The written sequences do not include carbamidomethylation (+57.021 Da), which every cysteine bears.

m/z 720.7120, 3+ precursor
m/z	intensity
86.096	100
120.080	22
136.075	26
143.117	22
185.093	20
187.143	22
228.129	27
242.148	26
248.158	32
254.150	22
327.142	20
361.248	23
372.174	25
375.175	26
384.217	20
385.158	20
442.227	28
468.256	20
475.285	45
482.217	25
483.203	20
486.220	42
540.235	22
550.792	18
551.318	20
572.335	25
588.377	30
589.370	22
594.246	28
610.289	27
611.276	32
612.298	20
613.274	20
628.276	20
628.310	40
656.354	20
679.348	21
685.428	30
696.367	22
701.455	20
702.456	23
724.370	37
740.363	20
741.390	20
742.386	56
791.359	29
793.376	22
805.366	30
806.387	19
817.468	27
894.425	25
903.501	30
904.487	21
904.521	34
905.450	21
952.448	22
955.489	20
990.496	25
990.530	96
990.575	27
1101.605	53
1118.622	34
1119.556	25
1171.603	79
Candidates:
1) SGLNQGAISTLQSSDILNLTK - confident, 99%
Mods: none; Formula: C91H158N26O34; Theoretical neutral mass: 2159.1434 Da; Matched intensity: 34%; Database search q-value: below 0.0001; Residues the ladder does not order: S1-A7, S9-L11, S14-D15, T20-K21
Fragment assignments: imm(L/I) 86.096, y9 990.530, y4 475.285, b7 628.310, b8-NH3 724.370, y10 1118.622, b7-NH3 611.276, y2 248.158, y5 588.377, y8 903.501, b7-H2O 610.289, GAI internal 242.148, y3 361.248, b6-NH3 540.235, y6 701.455, b8 741.390, y10-H2O^2+ 550.792

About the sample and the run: Taxon: Homo sapiens. Sample conditions: strain: 201B7 induced pluripotent stem cell line (passage 32); material: cell lysate tryptic digest. The protein sample was treated with trypsin for digestion. Note that the instrument was TripleTOF 5600.